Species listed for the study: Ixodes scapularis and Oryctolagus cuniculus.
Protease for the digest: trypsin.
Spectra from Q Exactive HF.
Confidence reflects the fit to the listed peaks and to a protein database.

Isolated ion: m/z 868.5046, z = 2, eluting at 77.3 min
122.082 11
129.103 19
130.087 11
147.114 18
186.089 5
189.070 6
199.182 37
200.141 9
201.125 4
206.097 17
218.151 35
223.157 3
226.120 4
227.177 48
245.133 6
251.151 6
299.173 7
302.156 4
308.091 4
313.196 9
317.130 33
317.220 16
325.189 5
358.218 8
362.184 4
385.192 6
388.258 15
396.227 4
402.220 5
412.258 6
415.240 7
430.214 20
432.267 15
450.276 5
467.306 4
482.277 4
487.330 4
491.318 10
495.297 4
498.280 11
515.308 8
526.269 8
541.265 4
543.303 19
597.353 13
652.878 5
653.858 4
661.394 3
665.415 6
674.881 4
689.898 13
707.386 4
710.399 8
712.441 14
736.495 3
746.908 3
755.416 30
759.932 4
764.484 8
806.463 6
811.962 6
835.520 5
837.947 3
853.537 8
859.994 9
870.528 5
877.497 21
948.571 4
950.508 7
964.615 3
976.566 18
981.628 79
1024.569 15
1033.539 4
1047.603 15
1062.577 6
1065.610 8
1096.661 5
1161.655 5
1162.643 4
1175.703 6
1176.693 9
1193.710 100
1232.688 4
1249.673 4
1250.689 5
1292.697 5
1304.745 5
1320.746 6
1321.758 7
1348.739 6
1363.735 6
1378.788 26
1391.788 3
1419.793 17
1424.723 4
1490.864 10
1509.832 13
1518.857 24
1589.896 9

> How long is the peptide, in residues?
Its length is 16 residues.

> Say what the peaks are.
147.11 = y1+; 218.15 = y2+; 317.22 = y3+; 388.26 = y4+; 487.33 = y5+; 712.44 = y7+; 981.63 = y9+; 491.32 = y9++; 1096.66 = y10+; 1193.71 = y11+; 597.35 = y11++; 1321.76 = y12+; 661.39 = y12++; 1378.79 = y13+; 689.90 = y13++; 1509.83 = y14+; 755.42 = y14++; 811.96 = y15++; 227.18 = b2+; 358.22 = b3+; 415.24 = b4+; 543.30 = b5+; 1024.57 = b9+; 1249.67 = b11+; 1348.74 = b12+; 674.88 = b12++; 1419.79 = b13+; 710.40 = b13++; 1518.86 = b14+; 759.93 = b14++; 1589.90 = b15+; 129.10 = y1-H2O+; 130.09 = y1-NH3+; 200.14 = y2-H2O+; 201.13 = y2-NH3+; 1175.70 = y11-H2O+; 1176.69 = y11-NH3+; 1304.75 = y12-NH3+; 652.88 = y12-NH3++; 746.91 = y14-NH3++; 526.27 = b5-NH3+; 199.18 = a2+; 515.31 = a5+; 1320.75 = a12+; 1391.79 = a13+; 1490.86 = a14+; 859.99 = prec-NH3++; 186.09 = int GQ; 189.07 = int MG; 226.12 = int QP; 245.13 = int LM; 299.17 = int QVA; 302.16 = int LMG; 317.13 = int MGQ; 325.19 = int PQV; 396.23 = int PQVA; 430.21 = int LMGQ; 482.28 = int PDLR; 495.30 = int PQVAV; 707.39 = int PDLRPQ

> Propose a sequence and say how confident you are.
LLMGQPDLRPQVAVAK [confident]

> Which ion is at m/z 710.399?
m/z 710.399 corresponds to b13++, i.e. the first 13 residues (LLMGQPDLRPQVA), charge 2+.